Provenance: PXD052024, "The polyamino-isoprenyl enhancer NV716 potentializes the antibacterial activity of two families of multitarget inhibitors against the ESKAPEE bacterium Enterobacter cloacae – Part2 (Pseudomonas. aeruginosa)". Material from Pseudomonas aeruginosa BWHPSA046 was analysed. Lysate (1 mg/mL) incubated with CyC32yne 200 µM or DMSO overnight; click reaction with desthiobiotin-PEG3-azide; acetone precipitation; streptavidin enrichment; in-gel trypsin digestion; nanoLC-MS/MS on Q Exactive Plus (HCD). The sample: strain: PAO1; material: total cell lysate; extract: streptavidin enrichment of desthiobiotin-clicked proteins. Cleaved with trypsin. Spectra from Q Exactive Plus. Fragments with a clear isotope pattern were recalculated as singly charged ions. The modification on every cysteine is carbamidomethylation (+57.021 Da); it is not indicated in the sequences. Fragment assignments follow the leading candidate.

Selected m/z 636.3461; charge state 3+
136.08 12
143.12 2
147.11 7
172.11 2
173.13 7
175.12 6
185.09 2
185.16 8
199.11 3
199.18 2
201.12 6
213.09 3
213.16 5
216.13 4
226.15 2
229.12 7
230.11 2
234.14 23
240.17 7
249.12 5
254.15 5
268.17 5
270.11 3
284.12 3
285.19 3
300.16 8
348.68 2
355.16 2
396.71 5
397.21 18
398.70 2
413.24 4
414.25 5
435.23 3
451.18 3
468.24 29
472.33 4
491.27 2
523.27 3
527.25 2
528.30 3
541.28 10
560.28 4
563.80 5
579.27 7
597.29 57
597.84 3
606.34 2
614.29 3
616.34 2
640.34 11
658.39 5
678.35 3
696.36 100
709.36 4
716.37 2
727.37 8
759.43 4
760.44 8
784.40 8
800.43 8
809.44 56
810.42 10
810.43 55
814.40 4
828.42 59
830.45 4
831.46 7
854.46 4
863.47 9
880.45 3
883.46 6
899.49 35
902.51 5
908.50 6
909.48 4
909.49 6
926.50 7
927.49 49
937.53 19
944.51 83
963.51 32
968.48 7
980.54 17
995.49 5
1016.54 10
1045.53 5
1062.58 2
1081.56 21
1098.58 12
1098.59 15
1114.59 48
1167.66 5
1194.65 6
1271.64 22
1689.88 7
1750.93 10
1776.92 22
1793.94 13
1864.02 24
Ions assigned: 136.08 immonium Y, 147.11 y1, 173.13 a2, 185.16 internal LV-CO, 199.11 y3++, 201.12 b2, 213.16 internal LV, 216.13 y2-H2O, 229.12 internal VE, 234.14 y2, 285.19 internal K(+43.01)L, 300.16 internal VEA, 348.68 y6++, 396.71 y7-NH3++, 397.21 y3, 413.24 internal LVEA, 414.25 b4, 451.18 internal EAYS, 468.24 y4, 541.28 b10-NH3++, 579.27 y5-H2O, 597.29 y5, 606.34 b11++, 640.34 b6, 678.35 y6-H2O, 696.36 y6, 709.36 b7-H2O, 727.37 b7, 800.43 a8, 809.44 y7, 810.42 b8-H2O, 828.42 b8, 899.49 a9, 909.48 b9-H2O, 927.49 b9, 963.51 y8-NH3, 980.54 y8, 1062.58 y9-NH3, 1081.56 b10-NH3, 1098.59 b10, 1194.65 b11-NH3, 1689.88 y15-NH3, 1776.92 y16-NH3, 1793.94 y16
Candidate: LSGRPESTVK(+43.01)LVEAYSK
Confidence in the match: very likely, 90%
PTMs: carbamylation on K10; Molecular formula: C83H139N23O28; Error: +0.3 ppm; Matched intensity: 60%; Backbone bonds with an ion: 14 of 16; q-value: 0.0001; Taxon: Pseudomonas aeruginosa; Measured neutral mass: 1906.016 Da